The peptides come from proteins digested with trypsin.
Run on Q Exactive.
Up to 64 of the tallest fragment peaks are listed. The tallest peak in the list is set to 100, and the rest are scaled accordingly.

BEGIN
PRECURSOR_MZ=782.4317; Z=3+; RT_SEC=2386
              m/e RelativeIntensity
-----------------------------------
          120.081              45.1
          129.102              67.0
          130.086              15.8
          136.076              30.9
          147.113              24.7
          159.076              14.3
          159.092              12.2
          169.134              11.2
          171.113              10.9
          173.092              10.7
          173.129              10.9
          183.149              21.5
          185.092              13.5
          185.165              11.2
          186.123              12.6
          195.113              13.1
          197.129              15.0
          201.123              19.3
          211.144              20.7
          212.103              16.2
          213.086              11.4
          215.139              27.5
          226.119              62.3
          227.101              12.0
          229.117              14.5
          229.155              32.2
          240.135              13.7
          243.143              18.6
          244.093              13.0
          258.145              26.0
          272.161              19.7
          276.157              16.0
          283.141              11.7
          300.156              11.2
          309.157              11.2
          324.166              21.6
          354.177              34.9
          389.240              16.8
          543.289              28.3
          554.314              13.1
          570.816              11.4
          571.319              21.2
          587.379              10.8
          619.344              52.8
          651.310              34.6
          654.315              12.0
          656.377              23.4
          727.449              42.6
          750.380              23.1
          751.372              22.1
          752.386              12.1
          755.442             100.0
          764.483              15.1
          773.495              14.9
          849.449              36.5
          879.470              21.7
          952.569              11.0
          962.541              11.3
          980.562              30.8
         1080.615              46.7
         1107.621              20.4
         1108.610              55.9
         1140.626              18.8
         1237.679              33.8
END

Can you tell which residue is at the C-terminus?
The residue is lysine (K).

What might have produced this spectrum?
SAIDRIVPQQPPNGGLDVVIEK
Probability: 99%

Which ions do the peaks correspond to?
129.102: y1-H2O | 130.086: y1-NH3 | 147.113: y1 | 159.076: b2 | 258.145: y2-H2O | 272.161: b3 | 276.157: y2 | 300.156: internal-AID | 309.157: internal-PPN | 354.177: internal-PQQ | 389.240: y3 | 543.289: b5 | 570.816: y11²⁺ | 587.379: y5 | 619.344: y12²⁺ | 656.377: b6 | 727.449: a7 | 755.442: b7 | 962.541: b9-H2O | 980.562: b9 | 1080.615: a10 | 1108.610: b10 | 1140.626: y11 | 1237.679: y12

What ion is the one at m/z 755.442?
You are looking at b7 at m/z 755.442, which corresponds to the first 7 residues (SAIDRIV), charge 1+.